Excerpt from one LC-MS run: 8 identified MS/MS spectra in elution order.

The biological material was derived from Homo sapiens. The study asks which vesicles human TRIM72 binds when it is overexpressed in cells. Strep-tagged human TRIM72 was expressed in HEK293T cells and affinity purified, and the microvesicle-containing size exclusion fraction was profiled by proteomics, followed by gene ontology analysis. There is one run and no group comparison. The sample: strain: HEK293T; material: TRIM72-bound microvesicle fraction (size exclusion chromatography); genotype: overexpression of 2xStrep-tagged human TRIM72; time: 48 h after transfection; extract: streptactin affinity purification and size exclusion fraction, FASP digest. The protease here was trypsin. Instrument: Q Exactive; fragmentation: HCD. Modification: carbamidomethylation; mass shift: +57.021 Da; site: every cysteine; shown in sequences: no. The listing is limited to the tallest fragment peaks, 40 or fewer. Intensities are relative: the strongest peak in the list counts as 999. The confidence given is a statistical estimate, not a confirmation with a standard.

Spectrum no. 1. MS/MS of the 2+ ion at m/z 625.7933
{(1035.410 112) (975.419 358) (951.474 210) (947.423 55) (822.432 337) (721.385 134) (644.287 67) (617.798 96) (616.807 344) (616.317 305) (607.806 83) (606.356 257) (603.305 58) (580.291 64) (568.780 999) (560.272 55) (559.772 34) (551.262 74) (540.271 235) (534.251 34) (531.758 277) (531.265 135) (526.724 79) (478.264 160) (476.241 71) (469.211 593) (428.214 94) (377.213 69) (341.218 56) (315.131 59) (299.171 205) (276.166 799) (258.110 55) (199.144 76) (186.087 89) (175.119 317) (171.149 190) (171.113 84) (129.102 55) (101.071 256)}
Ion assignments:
175.12	y1
276.17	y2
534.25	y4
469.21	y7++
526.72	y8++
199.14	b2
975.42	b8
1035.41	y8-NH3
171.15	a2
947.42	a8
First choice: VVDCSREETR
Assignment confidence: 0.98
Other candidates: nothing close
Calculated monoisotopic mass: 1249.5721 Da
Backbone bonds with an ion: 5 of 9
Precursor neutral mass: 1249.572 Da
Residues whose order the peaks leave open: C4-R6
Probable second peptide in the scan: IGQETDKTTTR, charge 2, m/z 625.32; its peaks: b2 171.11, b3 299.17, y3 377.21, b4 428.21, y4 478.26, y5 606.36, b6 644.29, y6 721.39, y7 822.43, y8 951.47

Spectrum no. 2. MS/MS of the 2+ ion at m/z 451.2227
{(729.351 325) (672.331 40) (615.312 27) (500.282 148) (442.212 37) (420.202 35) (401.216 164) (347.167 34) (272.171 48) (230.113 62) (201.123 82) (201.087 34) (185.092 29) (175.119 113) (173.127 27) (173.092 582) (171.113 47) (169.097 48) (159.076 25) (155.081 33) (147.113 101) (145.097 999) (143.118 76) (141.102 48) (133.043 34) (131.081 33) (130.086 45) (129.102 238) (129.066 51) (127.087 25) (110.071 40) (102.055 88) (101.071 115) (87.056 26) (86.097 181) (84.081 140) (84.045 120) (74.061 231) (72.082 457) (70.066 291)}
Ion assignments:
175.12	y1
401.22	y3
500.28	y4
615.31	y5
672.33	y6
729.35	y7
173.09	b2
230.11	b3
155.08	b2-H2O
74.06	a1
145.10	a2
442.21	prec-H2O++
101.07	int(AG-CO)
129.07	int(AG)
70.07	immonium P
72.08	immonium V
84.05	immonium E-H2O
102.06	immonium E
First choice: TAGGDVPER
Assignment confidence: 0.99
Other candidates: nothing close
Calculated monoisotopic mass: 900.4301 Da
Backbone bonds with an ion: 6 of 8
Precursor neutral mass: 900.431 Da
Residues whose order the peaks leave open: T1-A2, P7-E8

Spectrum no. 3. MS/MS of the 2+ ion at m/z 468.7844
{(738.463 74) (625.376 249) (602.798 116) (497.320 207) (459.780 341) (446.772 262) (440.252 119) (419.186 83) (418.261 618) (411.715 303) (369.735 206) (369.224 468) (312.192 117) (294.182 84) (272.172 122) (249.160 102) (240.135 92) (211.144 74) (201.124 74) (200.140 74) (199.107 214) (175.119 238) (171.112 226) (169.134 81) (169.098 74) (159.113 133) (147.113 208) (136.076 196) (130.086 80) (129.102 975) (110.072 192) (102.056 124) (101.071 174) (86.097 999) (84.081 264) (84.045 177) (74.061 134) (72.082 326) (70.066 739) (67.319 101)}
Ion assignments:
175.12	y1
272.17	y2
369.22	y3
497.32	y4
249.16	y4++
625.38	y5
738.46	y6
369.74	y6++
418.26	y7++
199.11	b2
312.19	b3
440.25	b4
294.18	b3-H2O
74.06	a1
171.11	a2
459.78	prec-H2O++
211.14	int(PI)
70.07	immonium P
84.05	immonium Q-NH3
84.08	immonium K-NH3
86.10	immonium L/I
101.07	immonium Q
First choice: TPIQKPPR
Assignment confidence: 0.99
Other candidates: nothing close
Calculated monoisotopic mass: 935.5553 Da
Backbone bonds with an ion: 7 of 7
Precursor neutral mass: 935.554 Da
Residues whose order the peaks leave open: none

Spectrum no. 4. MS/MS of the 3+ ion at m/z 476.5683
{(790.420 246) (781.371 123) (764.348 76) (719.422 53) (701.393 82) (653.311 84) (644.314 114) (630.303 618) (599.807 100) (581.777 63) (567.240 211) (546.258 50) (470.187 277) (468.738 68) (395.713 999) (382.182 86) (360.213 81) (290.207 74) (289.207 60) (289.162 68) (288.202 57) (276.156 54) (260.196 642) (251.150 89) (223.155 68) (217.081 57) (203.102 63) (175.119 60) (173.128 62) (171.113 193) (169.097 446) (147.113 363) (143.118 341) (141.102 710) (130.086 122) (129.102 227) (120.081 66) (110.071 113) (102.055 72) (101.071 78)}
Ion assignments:
147.11	y1
790.42	y6
395.71	y6++
546.26	y9++
581.78	y10++
630.30	y11++
169.10	b2
129.10	y1-H2O
130.09	y1-NH3
141.10	a2
470.19	int(PAGED)
567.24	int(PPAGED)
644.31	int(PRQFD)
101.07	immonium Q
102.06	immonium E
120.08	immonium F
First choice: APPAGEDPRQFDK
Assignment confidence: 0.90
Other candidates: nothing close
Calculated monoisotopic mass: 1426.6841 Da
Backbone bonds with an ion: 5 of 12
Precursor neutral mass: 1426.683 Da
Residues whose order the peaks leave open: A1-P2, G5-D7, P8-D12

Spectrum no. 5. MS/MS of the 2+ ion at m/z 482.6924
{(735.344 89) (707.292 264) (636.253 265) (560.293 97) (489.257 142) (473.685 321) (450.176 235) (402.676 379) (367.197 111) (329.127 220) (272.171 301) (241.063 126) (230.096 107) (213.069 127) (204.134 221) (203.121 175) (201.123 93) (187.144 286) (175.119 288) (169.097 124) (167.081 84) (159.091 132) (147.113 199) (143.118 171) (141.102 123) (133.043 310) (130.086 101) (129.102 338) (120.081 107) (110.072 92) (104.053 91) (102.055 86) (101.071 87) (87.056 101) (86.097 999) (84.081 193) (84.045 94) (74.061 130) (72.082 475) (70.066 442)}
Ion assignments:
175.12	y1
450.18	y3
636.25	y4
707.29	y5
402.68	y6++
329.13	b3
133.04	a1
230.10	a2
473.69	prec-H2O++
70.07	immonium P
159.09	immonium W
First choice: CPAWCDR
Assignment confidence: 0.99
Other candidates: nothing close
Calculated monoisotopic mass: 963.3691 Da
Backbone bonds with an ion: 5 of 6
Precursor neutral mass: 963.370 Da
Residues whose order the peaks leave open: C5-D6

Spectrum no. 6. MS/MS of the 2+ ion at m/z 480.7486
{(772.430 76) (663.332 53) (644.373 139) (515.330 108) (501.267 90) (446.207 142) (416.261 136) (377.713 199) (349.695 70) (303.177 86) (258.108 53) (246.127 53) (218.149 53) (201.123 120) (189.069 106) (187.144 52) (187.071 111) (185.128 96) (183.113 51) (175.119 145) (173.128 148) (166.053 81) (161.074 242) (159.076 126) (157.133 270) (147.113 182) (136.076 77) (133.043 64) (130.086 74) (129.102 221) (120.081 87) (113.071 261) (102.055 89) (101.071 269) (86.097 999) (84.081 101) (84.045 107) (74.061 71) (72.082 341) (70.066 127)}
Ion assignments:
175.12	y1
303.18	y2
416.26	y3
515.33	y4
644.37	y5
772.43	y6
189.07	b2
377.71	y6-H2O++
161.07	a2
258.11	int(QE)
72.08	immonium V
84.05	immonium E-H2O
86.10	immonium L/I
101.07	immonium Q
102.06	immonium E
First choice: GMQEVLQR
Assignment confidence: 0.99
Other candidates: nothing close
Calculated monoisotopic mass: 959.4859 Da
Backbone bonds with an ion: 6 of 7
Precursor neutral mass: 959.483 Da
Residues whose order the peaks leave open: G1-M2

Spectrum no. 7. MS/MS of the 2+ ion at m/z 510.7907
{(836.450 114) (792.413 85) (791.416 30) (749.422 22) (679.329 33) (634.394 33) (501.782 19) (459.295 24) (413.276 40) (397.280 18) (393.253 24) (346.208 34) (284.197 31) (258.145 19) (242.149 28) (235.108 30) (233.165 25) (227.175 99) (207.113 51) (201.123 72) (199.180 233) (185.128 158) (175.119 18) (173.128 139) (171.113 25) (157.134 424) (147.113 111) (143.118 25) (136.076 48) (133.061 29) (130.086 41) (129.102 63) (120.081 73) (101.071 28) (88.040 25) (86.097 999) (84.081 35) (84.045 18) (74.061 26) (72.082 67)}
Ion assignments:
147.11	y1
393.25	y3
634.39	y5
749.42	y6
836.45	y7
185.13	b2
129.10	y1-H2O
130.09	y1-NH3
157.13	a2
501.78	prec-H2O++
173.13	int(LS-CO)
201.12	int(LS)
242.15	int(LQ)
72.08	immonium V
84.05	immonium Q-NH3
84.08	immonium K-NH3
86.10	immonium L/I
88.04	immonium D
101.07	immonium Q
120.08	immonium F
First choice: ALSDLQFVK
Assignment confidence: 0.99
Other candidates: nothing close
Calculated monoisotopic mass: 1019.5651 Da
Backbone bonds with an ion: 5 of 8
Precursor neutral mass: 1019.567 Da
Residues whose order the peaks leave open: A1-L2, L5-Q6, F7-V8

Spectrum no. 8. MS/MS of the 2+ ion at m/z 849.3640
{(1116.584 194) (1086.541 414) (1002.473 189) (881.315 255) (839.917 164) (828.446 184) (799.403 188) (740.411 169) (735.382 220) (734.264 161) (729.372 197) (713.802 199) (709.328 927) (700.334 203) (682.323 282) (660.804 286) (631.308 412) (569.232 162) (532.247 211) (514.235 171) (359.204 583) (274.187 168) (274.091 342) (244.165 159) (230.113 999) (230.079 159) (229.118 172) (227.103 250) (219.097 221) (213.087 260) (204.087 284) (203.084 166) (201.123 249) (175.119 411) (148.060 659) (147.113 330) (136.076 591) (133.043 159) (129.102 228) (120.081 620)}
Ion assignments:
148.06	y1
219.10	y2
881.32	y8
203.08	b2
532.25	b5
631.31	b6
514.24	b5-H2O
700.33	b7-H2O
799.40	b8-H2O
First choice: AMESLVSVMTDEEGAE
Assignment confidence: 0.90
Other candidates: nothing close
Calculated monoisotopic mass: 1696.7172 Da
Backbone bonds with an ion: 6 of 15
Precursor neutral mass: 1696.713 Da
Residues whose order the peaks leave open: A1-M2, E3-L5, S7-V8, M9-G14